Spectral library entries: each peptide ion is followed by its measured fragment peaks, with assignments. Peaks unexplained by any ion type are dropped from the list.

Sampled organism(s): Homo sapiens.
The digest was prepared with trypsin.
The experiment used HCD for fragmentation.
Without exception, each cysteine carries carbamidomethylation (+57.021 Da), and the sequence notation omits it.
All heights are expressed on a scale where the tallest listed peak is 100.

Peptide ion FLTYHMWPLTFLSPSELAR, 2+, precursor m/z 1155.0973
'110.0720': 11 Imm-H; '120.0815': 3 Imm-F; '136.0764': 3 Imm-Y; '175.1197': 6 y1; '233.1657': 4 a2; '261.1603': 6 b2; '269.1077': 8 int HM; '273.1356': 2 int YH-CO; '301.1306': 4 int YH; '344.1981': 6 b3-H2O;
'359.2422': 4 y3; '362.2084': 7 b3; '402.1780': 6 int TYH; '432.1719': 6 int YHM; '455.1878': 5 int HMW; '507.2623': 3 b4-H2O; '533.2194': 4 int TYHM; '634.3366': 17 a5; '644.3189': 3 b5-H2O; '662.3315': 25 b5;
'672.3705': 9 y6; '758.9136': 2 y13++; '759.4042': 10 y7; '765.3784': 6 a6; '775.3608': 5 b6-H2O; '793.3718': 35 b6; '872.4861': 7 y8; '892.9653': 8 y15++; '951.4561': 10 a7; '961.4402': 4 b7-H2O;
'974.4957': 2 y16++; '979.4526': 21 b7; '1019.5571': 7 y9; '1120.6017': 7 y10; '1233.6899': 5 y11; '1312.7291': 3 y12-H2O; '1330.7411': 100 y12; '1498.8004': 2 y13-H2O; '1516.8198': 45 y13; '1647.8610': 23 y14;
'1784.9244': 5 y15
Estimated confidence: 0.99

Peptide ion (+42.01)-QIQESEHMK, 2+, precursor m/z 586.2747
'101.0706': 19 Imm-Q; '110.0711': 40 Imm-H; '129.1020': 31 y1-H2O; '130.0859': 13 y1-NH3; '143.0814': 40 a1; '147.1126': 30 y1; '171.0775': 8 b1; '256.1654': 60 a2; '266.1522': 13 b2-H2O; '267.1350': 9 b2-NH3;
'278.1528': 18 y2; '284.1607': 18 b2; '395.1956': 16 b3-NH3; '415.2114': 26 y3; '435.6959': 16 y7-H2O++; '436.1858': 17 y7-NH3++; '438.6975': 11 b7-H2O++; '444.6967': 9 y7++; '483.1866': 8 int ESEH; '524.2416': 9 b4-NH3;
'577.2650': 41 precursor-H2O++; '631.2916': 32 y5; '760.3303': 59 y6; '870.3741': 23 y7-H2O; '871.3613': 74 y7-NH3; '888.3912': 100 y7; '1001.4691': 25 y8
Estimated confidence: 0.99

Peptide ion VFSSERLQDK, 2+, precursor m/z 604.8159
'120.0804': 42 Imm-F; '129.1024': 9 y1-H2O; '130.0861': 7 y1-NH3; '147.1124': 16 y1; '219.1486': 88 a2; '247.1437': 26 b2; '262.1392': 11 y2; '481.7467': 13 y8++; '555.2816': 50 y9++; '595.8166': 10 precursor-H2O++;
'875.4568': 20 y7; '945.4664': 14 y8-NH3; '962.4881': 100 y8; '1062.5177': 10 b9; '1109.5551': 36 y9
Estimated confidence: 0.99